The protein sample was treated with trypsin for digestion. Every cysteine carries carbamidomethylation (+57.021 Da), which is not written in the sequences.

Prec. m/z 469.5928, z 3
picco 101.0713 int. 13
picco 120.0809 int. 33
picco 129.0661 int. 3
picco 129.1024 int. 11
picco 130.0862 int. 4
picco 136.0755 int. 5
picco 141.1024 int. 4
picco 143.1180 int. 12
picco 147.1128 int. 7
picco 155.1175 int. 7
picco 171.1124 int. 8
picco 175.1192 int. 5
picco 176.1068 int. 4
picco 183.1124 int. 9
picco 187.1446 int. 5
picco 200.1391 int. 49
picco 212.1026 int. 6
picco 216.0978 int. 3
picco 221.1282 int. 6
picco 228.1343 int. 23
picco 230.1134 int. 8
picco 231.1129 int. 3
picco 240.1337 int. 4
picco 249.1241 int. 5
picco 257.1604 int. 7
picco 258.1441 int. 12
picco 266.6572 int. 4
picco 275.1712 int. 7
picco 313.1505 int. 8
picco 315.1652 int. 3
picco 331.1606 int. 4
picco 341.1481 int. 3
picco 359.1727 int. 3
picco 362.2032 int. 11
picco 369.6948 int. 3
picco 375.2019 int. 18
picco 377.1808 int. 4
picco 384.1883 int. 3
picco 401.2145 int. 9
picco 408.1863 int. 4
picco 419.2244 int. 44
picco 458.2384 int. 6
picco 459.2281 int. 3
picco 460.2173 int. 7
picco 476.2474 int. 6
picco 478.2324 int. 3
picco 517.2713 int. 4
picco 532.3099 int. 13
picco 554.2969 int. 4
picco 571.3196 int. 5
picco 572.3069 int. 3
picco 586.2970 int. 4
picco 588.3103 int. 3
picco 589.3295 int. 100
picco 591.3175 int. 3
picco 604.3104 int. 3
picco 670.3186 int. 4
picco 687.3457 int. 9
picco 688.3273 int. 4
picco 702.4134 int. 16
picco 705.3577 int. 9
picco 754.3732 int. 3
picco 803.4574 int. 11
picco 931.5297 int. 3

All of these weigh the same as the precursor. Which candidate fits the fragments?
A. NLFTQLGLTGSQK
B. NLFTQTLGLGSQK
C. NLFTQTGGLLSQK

Choice B (NLFTQTLGLGSQK).

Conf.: 0.99
Fragment ions:
147.1128: y1 +K
275.1712: y2 +Q
362.2032: y3 +S
419.2244: y4 +G
532.3099: y5 +L
266.6572: y5^2
589.3295: y6 +G
702.4134: y7 +L
803.4574: y8 +T
228.1343: b2 +NL
375.2019: b3 +F
476.2474: b4 +T
604.3104: b5 +Q
705.3577: b6 +T
129.1024: y1-H2O
130.0862: y1-NH3
257.1604: y2-H2O
258.1441: y2-NH3
401.2145: y4-H2O
571.3196: y6-H2O
572.3069: y6-NH3
458.2384: b4-H2O
459.2281: b4-NH3
586.2970: b5-H2O
687.3457: b6-H2O
688.3273: b6-NH3
200.1391: a2
143.1180: internal LG-CO
171.1124: internal LG
212.1026: internal TQ-H2O
216.0978: internal SQ
221.1282: internal FT-CO
230.1134: internal TQ
231.1129: internal FT-H2O
249.1241: internal FT
313.1505: internal TQT-H2O
315.1652: internal GLGS
331.1606: internal TQT
359.1727: internal FTQ-H2O
377.1808: internal FTQ
478.2324: internal FTQT
101.0713: imm Q
120.0809: imm F